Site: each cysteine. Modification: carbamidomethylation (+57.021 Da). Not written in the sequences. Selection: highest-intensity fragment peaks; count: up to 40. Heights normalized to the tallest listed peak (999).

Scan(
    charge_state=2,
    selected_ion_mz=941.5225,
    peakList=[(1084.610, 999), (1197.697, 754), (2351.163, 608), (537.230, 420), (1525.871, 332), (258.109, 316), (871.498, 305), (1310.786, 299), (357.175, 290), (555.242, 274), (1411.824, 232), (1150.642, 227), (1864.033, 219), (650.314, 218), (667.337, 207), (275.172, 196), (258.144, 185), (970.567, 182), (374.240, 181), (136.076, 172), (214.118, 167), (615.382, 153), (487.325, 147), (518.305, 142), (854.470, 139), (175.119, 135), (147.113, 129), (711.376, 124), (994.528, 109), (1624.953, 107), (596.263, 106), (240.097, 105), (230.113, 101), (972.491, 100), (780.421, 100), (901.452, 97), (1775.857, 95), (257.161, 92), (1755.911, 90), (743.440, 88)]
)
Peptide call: QEVNTLINVQQQLVQK (high)
Mods: none | Molecular formula: C81H140N24O27 | Theoretical neutral mass: 1881.0320 Da | Precursor mass error: -0.8 ppm | Matched intensity: 69% | Protein: L-type lectin-like domain-containing protein (NEMVEDRAFT_v1g129670, A7SS96) | Location: 343-358 | Order not fixed by the main ion series: Q1-E2
Identified fragments: y1 147.113, VN internal 214.118, a2 230.113, b2-H2O 240.097, y2-H2O 257.161, b2 258.109, y2-NH3 258.144, y2 275.172, b3 357.175, y3 374.240, y4 487.325, b5-NH3 555.242, y5 615.382, b6-H2O 667.337, y6 743.440, b7-H2O 780.421, y7-NH3 854.470, y7 871.498, y8 970.567, b9-NH3 994.528, y9 1084.610, y10 1197.697, y11 1310.786, y12 1411.824, y13 1525.871, y14 1624.953

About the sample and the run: The biological source of the sample is Nematostella vectensis. Digestion of the proteins employed trypsin. The measurements were made on Q Exactive. Charge deconvolution was applied to those fragments whose charge was readable.